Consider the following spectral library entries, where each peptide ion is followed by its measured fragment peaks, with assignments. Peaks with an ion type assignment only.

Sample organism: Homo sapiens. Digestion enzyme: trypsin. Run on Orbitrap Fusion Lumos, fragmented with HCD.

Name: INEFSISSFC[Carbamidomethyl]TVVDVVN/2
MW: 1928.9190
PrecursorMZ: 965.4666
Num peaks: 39
120.081 30 immonium F
133.043 10 immonium C(cam)
133.061 68 y1+
171.149 19 internal VV-CO
173.128 14 internal SI-CO
183.113 14 internal SI-H2O
199.144 23 internal VV
200.139 10 a2+
201.123 24 internal SI
211.108 13 b2-NH3+
215.103 83 y2-NH3+
228.134 65 b2+
232.129 100 y2+
244.093 53 internal NE
314.171 83 y3-NH3+
339.166 13 b3-H2O+
340.150 12 b3-NH3+
343.144 15 internal C[Carbamidomethyl]TV-H2O
357.177 81 b3+
361.154 16 internal C[Carbamidomethyl]TV
373.152 10 internal NEF-H2O
391.163 41 internal NEF
413.240 23 internal VVDV
415.219 17 internal TVVD
476.252 10 a4+
478.192 14 internal NEFS
482.170 11 internal SSFC[Carbamidomethyl]
486.236 11 b4-H2O+
487.217 11 b4-NH3+
504.246 39 b4+
573.267 57 b5-H2O+
591.278 25 b5+
686.352 34 b6-H2O+
704.364 37 b6+
773.388 16 b7-H2O+
860.423 13 b8-H2O+
1007.487 15 b9-H2O+
1025.500 11 b9+
1268.563 24 b11-H2O+
Confidence: 0.99